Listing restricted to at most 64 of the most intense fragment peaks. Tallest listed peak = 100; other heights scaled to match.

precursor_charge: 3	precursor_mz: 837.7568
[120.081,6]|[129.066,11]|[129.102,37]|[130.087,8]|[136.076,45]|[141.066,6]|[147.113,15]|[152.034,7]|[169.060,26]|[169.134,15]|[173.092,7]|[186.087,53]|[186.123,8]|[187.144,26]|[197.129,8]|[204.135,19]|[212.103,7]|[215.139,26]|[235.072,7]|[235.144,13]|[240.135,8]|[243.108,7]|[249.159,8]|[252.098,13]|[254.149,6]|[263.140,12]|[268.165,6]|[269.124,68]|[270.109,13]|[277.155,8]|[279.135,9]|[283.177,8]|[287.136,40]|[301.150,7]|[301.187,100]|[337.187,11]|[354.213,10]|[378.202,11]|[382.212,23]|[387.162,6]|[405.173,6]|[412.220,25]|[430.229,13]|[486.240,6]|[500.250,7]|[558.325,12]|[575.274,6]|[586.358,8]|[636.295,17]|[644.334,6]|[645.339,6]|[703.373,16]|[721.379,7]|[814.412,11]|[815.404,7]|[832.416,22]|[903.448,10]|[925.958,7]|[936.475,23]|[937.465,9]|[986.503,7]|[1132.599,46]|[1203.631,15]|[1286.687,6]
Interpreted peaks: y1 +K (147.11); y2 +G (204.14); y3 +P (301.19); y4 +E (430.23); y5 +K (558.33); y9 (936.48); y11 +PV (1132.60); y12 +A (1203.63); b2 +GQ (186.09); b3 +T (287.14); y1-H2O (129.10); y1-NH3 (130.09); y2-H2O (186.12); y3-H2O (283.18); y4-H2O (412.22); y6-H2O (703.37); b2-NH3 (169.06); b3-H2O (269.12); b3-NH3 (270.11); b4-H2O (382.21); b6-H2O (644.33); internal-PV-CO (169.13); internal-TL-CO (187.14); internal-PV (197.13); internal-TL (215.14); internal-YV-CO (235.14); internal-LY-CO (249.16); internal-PVG (254.15); internal-YV (263.14); internal-APV (268.17); internal-LY (277.16); internal-TLY (378.20); imm Y (136.08)
Possible sequences:
1. GQTLYVGTNGGLM(+15.99)APVGGTYKEPGK, 90%
Modified residues: oxidation on M13
Monoisotopic mass: 2510.2475 Da
Precursor mass error: +0.4 ppm
Intensity explained: 74%
Bonds covered: 10 of 24
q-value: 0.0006
Neutral mass: 2510.249 Da

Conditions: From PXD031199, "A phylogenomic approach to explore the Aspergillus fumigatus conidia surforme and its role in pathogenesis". Trypsin shaving of 1e9 conidia for 5 min at 37 C, filtered, acidified, dried; nanoLC (C18, 90 min gradient) on Q Exactive HF, Top15 DDA, positive mode. Conditions of this sample: material: conidial surface peptides (trypsin shaving); medium: potato dextrose agar. Cleavage enzyme: trypsin. Instrument of acquisition: Q Exactive HF.